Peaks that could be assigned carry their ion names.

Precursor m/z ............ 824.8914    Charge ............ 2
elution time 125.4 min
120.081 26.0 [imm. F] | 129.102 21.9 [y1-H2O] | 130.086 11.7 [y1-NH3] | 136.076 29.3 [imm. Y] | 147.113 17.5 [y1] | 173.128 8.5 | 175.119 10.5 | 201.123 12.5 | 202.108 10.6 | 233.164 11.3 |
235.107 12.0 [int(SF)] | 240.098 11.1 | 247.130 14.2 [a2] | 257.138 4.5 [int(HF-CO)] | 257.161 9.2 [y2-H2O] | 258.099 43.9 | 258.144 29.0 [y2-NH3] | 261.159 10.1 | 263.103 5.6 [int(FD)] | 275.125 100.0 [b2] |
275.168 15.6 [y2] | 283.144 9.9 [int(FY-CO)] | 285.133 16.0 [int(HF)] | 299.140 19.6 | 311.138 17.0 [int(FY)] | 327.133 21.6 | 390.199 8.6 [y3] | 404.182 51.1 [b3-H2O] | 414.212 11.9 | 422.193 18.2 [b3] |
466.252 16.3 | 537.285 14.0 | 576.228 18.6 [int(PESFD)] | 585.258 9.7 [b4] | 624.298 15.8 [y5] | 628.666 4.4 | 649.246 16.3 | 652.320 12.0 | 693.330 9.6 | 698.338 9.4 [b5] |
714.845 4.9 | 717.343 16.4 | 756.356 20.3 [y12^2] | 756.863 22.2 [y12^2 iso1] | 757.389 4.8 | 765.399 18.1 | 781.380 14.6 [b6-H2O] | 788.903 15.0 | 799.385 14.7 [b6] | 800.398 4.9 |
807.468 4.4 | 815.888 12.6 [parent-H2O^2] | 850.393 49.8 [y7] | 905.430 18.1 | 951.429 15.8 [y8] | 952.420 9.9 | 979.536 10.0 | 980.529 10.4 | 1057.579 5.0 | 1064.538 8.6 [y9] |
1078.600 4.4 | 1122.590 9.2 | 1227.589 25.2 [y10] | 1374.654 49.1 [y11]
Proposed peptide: HHFYLTPESFDQK (99%)
Calculated mass: 1647.7682 Da | Matched intensity: 65% | From protein: Beta-parvin (PARVB, Q9HBI1) | Protein positions: 303-315 | Protein's organism: Homo sapiens | Neutral mass: 1647.768 Da | Order not shown by the fragments: P7-E8, S9-F10

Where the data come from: Organism(s): Homo sapiens. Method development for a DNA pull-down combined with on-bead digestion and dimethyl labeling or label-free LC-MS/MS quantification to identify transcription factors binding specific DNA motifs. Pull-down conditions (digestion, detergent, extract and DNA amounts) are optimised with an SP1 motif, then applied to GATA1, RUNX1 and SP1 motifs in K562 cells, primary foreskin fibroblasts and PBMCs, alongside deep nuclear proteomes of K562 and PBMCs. Recorded for this sample: material: peripheral blood mononuclear cell nuclear extract; treatment: none (nuclear proteome); extract: nuclear extract, FASP digest; method: label-free, UPS2 spike-in. Fragmentation by HCD.